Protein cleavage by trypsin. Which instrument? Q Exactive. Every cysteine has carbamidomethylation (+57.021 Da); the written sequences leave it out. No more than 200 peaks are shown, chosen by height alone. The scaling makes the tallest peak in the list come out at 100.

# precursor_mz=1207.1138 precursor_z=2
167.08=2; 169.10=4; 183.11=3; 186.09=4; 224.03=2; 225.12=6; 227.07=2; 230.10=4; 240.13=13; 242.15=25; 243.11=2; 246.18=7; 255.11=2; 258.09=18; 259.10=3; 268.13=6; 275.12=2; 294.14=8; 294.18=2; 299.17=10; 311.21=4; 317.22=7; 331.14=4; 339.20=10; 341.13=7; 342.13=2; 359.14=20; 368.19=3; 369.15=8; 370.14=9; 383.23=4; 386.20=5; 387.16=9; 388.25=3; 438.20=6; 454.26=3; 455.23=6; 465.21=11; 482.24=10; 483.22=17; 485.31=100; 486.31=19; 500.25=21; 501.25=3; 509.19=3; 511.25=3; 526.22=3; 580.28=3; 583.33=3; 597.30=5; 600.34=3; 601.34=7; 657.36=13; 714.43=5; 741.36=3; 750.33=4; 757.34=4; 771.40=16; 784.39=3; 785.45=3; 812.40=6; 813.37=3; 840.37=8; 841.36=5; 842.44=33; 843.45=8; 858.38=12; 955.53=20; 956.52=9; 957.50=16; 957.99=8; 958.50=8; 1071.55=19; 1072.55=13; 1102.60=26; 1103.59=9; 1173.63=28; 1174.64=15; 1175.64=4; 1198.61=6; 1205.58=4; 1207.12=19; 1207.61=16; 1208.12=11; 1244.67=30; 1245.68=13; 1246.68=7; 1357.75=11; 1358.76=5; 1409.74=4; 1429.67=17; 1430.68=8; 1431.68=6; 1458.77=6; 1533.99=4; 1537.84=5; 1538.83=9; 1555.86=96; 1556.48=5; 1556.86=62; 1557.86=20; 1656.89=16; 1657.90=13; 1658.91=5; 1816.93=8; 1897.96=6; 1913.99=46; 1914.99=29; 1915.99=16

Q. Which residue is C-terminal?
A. It is lysine (K).

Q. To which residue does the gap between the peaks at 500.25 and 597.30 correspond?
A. The observed gap, 97.05, agrees with the residue mass of proline (P), 97.05.

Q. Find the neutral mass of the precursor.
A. 2412.213 Da [(m/z − 1.00728) × 2].

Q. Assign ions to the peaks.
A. y_2 +VK = 246.18, y_3 +A = 317.22, y_4 +A = 388.25, y_5 +P = 485.31, y_6 +D = 600.34, y_7 +G = 657.36, y_8 +N = 771.40, y_9 +A = 842.44, y_10 +L = 955.53, y_11 +F = 1102.60, y_12 +A = 1173.63, y_13 +A = 1244.67, y_14 +L = 1357.75, y_16 +PT = 1555.86, y_17 +T = 1656.89, y_18 +C = 1816.93, y_19 +P = 1913.99, y_19++ = 957.50, b_2 +IQ = 242.15, b_3 +G = 299.17, b_4 +S = 386.20, b_5 +N = 500.25, b_6 +P = 597.30, b_7 +C = 757.34, b_8 +T = 858.38, y_16-H2O = 1537.84, y_16-NH3 = 1538.83, b_2-NH3 = 225.12, b_4-H2O = 368.19, b_5-H2O = 482.24, b_5-NH3 = 483.22, b_6-NH3 = 580.28, b_8-H2O = 840.37, b_8-NH3 = 841.36, prec-NH3++ = 1198.61, prec++ = 1207.12, internal PA = 169.10, internal QG = 186.09, internal PC-CO = 230.10, internal PAA = 240.13, internal ANG = 243.11, internal PC = 258.09, internal GSN = 259.10, internal PAAV = 339.20, internal PCT-H2O = 341.13, internal PCT = 359.14, internal PTLA = 383.23, internal QGSN = 387.16, internal PTLAA = 454.26, internal PTLAAF = 601.34, internal PCT-H2O 13C = 342.13, y_5 13C = 486.31, b_5 13C = 501.25, y_9 13C = 843.45, y_10 13C = 956.52, y_11 13C = 1103.59, y_12 13C = 1174.64, y_12 13C2 = 1175.64, y_13 13C = 1245.68, y_13 13C2 = 1246.68, y_14 13C = 1358.76, y_16 13C = 1556.86, y_16 13C2 = 1557.86, y_17 13C = 1657.90, y_17 13C2 = 1658.91, y_19 13C = 1914.99, y_19 13C2 = 1915.99

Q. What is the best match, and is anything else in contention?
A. IQGSNPCTPTLAAFLANGDPAAVK
Assignment confidence: 0.99

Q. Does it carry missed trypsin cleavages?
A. Missed sites: 0.

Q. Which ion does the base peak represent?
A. m/z 485.31 represents y_5, namely the last 5 residues (PAAVK), charge 1+.